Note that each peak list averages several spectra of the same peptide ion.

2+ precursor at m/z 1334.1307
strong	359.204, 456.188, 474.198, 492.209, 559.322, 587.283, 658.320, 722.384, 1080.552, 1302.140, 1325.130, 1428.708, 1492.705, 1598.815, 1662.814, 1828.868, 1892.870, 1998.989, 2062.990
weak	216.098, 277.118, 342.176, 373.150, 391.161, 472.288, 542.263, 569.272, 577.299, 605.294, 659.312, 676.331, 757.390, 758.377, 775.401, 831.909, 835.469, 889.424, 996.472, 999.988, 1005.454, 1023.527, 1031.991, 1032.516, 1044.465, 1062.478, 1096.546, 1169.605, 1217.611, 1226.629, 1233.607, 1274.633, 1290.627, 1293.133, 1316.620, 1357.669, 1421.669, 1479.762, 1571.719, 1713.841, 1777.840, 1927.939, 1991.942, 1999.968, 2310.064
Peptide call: EFNTIAVDDGIAM[+15.9949]GHGGMLYSLPSR (medium); else EFNTIAVDDGIAMGHGGM[+15.9949]LYSLPSR (very low)
The site of the modification is ambiguous.
Protein: Dihydroxy-acid dehydratase (ilvD, P05791) | Position in protein: 73-97 | Organism: Escherichia coli
Assignments for the leading candidate:
ion	m/z
int. NT	216.098
b2	277.118
y3-NH3	342.176
y3	359.204
b3-H2O	373.150
b3	391.161
y4	472.288
b4-H2O	474.198
b4	492.209
y5	559.322
a5	577.299
b5-H2O	587.283
b5	605.294
b6-H2O	658.320
b6	676.331
y6	722.384
b7-H2O	757.390
b7-NH3	758.377
b7	775.401
y16²⁺	831.909
y7	835.469
y17²⁺	889.424
y19²⁺	996.472
y20-CH4SO²⁺	999.988
b9	1005.454
y9	1023.527
y20²⁺	1031.991
b10-H2O	1044.465
b10	1062.478
y10	1080.552
y11	1217.611
y12	1274.633
precursor-CH4SO²⁺	1302.140
precursor-H2O²⁺	1325.130
y13-CH4SO	1357.669
y13	1421.669
y14-CH4SO	1428.708
y14	1492.705
y16-CH4SO	1598.815
y16	1662.814
y17-CH4SO	1713.841
y17	1777.840
y18-CH4SO	1828.868
y18	1892.870
y19-CH4SO	1927.939
y19	1991.942
y20-CH4SO	1998.989
y20-CH4SO iso1	1999.968

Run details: organism=Escherichia coli. For these spectra the fragmentation method was HCD.